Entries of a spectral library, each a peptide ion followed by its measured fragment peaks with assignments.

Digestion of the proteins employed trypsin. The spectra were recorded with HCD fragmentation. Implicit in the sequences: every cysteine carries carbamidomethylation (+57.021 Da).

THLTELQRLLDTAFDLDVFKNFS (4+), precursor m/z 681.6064
  [102.045, 4]
  [106.051, 6] y1
  [109.065, 4]
  [110.072, 9] imm. H
  [113.061, 5]
  [120.081, 100] imm. F
  [123.081, 9]
  [129.102, 40]
  [136.076, 8]
  [137.097, 4]
  [187.108, 6]
  [195.088, 22]
  [197.079, 5]
  [201.124, 10] internal LD-CO
  [222.088, 9]
  [229.119, 6] internal LD
  [239.114, 73] b2
  [255.121, 8]
  [263.104, 17] internal FD
  [276.172, 27] internal FK
  [341.531, 6]
  [352.198, 30] b3
  [495.258, 10] y4
  [642.326, 27] y5
  [660.872, 6] b11++
  [661.371, 22]
  [695.369, 5] b6
  [702.386, 9] b12-H2O++
  [711.394, 16] b12++
  [737.903, 7] b13-H2O++
  [741.396, 5] y6
  [746.908, 14] b13++
  [755.513, 8]
  [755.580, 8]
  [856.422, 7] y7
  [878.460, 9]
  [1403.719, 7]
  [1516.801, 6]
  [2009.357, 6]
  [2419.524, 6]
Estimated confidence: 0.99

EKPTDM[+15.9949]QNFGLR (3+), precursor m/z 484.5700
  [101.071, 7] imm. Q
  [102.055, 2] a1
  [110.072, 7]
  [112.087, 1] imm. R-NH3
  [115.087, 1]
  [116.071, 2]
  [119.459, 1]
  [120.081, 22] imm. F
  [129.103, 100]
  [130.086, 1]
  [136.076, 9]
  [139.087, 2]
  [143.118, 6] internal GL-CO
  [147.029, 1]
  [147.113, 3]
  [153.103, 2]
  [158.092, 8] y1-NH3
  [171.113, 15] internal GL
  [175.119, 33] y1
  [181.061, 2]
  [181.097, 6] internal PT-H2O
  [182.045, 1]
  [185.128, 2]
  [195.114, 1]
  [199.072, 2]
  [199.108, 8] internal PT
  [214.380, 32]
  [222.124, 12]
  [226.083, 2]
  [240.135, 48] b2-H2O
  [254.150, 2]
  [258.145, 3] b2
  [263.070, 5] internal DM[+15.9949]
  [271.176, 2] y2-NH3
  [286.645, 2]
  [288.203, 11] y2
  [296.123, 3] internal PTD-H2O
  [303.656, 2]
  [310.187, 5]
  [314.135, 16] internal PTD
  [318.162, 3]
  [327.167, 5]
  [328.198, 5] y3-NH3
  [345.225, 52] y3
  [355.161, 2]
  [414.205, 7]
  [420.224, 2]
  [438.234, 6] b4-H2O
  [449.706, 3]
  [457.255, 2]
  [461.170, 5] internal PTDM[+15.9949]
  [475.265, 5] y4-NH3
  [478.197, 3]
  [492.294, 51] y4
  [502.278, 3]
  [535.252, 2]
  [548.759, 2]
  [553.262, 19] b5-H2O
  [557.273, 2]
  [571.269, 2] b5
  [572.281, 3]
  [589.227, 2] internal PTDM[+15.9949]Q
  [589.311, 14] y5-NH3
  [606.337, 24] y5
  [617.305, 3]
  [636.296, 5]
  [700.341, 9]
  [717.373, 15] y6-NH3
  [734.393, 7] y6
  [800.405, 2]
  [817.432, 3] y7-CH4SO
  [874.340, 2]
  [915.438, 3]
  [932.459, 2] y8-CH4SO
  [1033.505, 7] y9-CH4SO
  [1366.103, 2]
  [1452.172, 2]
Estimated confidence: 0.99

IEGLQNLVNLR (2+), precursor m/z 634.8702
  [101.071, 15] imm. Q
  [102.055, 6] imm. E
  [110.071, 16]
  [116.071, 4]
  [119.049, 6]
  [119.414, 4]
  [120.081, 70]
  [129.102, 30]
  [133.086, 4]
  [136.076, 85]
  [143.118, 8]
  [147.113, 17]
  [159.092, 4]
  [171.113, 7]
  [173.129, 12]
  [175.119, 46] y1
  [183.113, 5]
  [183.149, 29]
  [185.092, 4]
  [185.128, 6]
  [185.165, 5]
  [187.071, 6]
  [197.128, 17]
  [200.139, 5]
  [201.123, 8]
  [211.144, 17]
  [215.139, 59] a2
  [221.128, 7]
  [228.135, 8]
  [230.077, 5]
  [233.165, 5]
  [235.108, 21]
  [242.150, 5]
  [243.134, 29] b2
  [244.093, 6]
  [249.160, 66]
  [277.155, 35]
  [283.142, 5]
  [288.203, 21] y2
  [294.181, 5]
  [300.156, 41] b3
  [306.144, 5]
  [325.186, 7]
  [328.114, 5]
  [346.125, 4]
  [358.161, 5]
  [368.192, 4]
  [377.146, 6]
  [385.244, 6]
  [390.208, 7]
  [402.245, 35] y3
  [446.079, 5]
  [501.315, 39] y4
  [503.292, 20]
  [515.329, 6]
  [595.355, 8]
  [607.172, 5]
  [612.383, 100]
  [616.378, 6]
  [728.440, 38] y6
  [730.420, 9]
  [732.352, 6]
  [759.768, 8]
  [845.443, 20]
  [856.498, 44] y7
  [946.482, 18]
  [992.513, 28]
  [1026.605, 60] y9
  [1059.573, 6]
  [1155.638, 17] y10
  [1259.897, 5]
Estimated confidence: 0.95
Alternative assignments: LEGLQNLVNLR: 0.05